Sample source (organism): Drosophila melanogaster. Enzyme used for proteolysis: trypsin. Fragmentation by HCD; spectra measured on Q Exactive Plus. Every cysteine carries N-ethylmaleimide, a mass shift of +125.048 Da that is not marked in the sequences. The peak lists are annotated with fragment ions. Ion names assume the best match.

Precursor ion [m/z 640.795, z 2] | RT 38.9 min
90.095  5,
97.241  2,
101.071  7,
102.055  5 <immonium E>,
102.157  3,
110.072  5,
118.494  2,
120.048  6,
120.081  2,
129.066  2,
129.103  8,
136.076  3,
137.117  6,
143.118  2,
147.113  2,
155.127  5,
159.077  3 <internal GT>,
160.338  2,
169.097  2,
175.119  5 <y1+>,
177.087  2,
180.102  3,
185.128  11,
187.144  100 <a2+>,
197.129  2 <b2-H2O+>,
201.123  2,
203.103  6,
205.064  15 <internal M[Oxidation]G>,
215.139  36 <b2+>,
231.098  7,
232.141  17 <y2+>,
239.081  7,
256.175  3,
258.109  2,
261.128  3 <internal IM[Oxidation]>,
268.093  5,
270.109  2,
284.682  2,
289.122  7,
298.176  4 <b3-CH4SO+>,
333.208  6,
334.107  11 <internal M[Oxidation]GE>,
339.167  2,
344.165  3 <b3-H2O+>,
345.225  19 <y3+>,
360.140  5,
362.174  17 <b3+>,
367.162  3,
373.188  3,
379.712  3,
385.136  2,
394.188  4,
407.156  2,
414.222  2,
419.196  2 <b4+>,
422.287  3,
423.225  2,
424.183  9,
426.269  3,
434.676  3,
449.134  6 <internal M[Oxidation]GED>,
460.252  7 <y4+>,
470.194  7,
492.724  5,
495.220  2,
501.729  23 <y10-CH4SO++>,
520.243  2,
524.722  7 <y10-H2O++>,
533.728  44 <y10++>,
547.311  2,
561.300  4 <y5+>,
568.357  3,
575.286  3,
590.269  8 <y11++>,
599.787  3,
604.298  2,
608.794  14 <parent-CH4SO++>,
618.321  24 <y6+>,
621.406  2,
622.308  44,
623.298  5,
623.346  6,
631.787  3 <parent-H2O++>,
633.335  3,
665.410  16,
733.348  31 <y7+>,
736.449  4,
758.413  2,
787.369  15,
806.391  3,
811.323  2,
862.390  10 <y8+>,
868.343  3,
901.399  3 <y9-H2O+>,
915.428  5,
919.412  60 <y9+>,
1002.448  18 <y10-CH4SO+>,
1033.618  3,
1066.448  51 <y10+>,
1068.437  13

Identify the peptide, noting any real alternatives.
TIM[Oxidation]GEDGTDIGR
Probability: 0.99
Alternative assignments: none close
Probably co-isolated: HVDGDSEAGAELAPPPAKR, 3+, precursor 639.66. Ions: y5+ (568.357), y6+ (665.410), y7+ (736.449), b8+ (811.323), b9+ (868.343)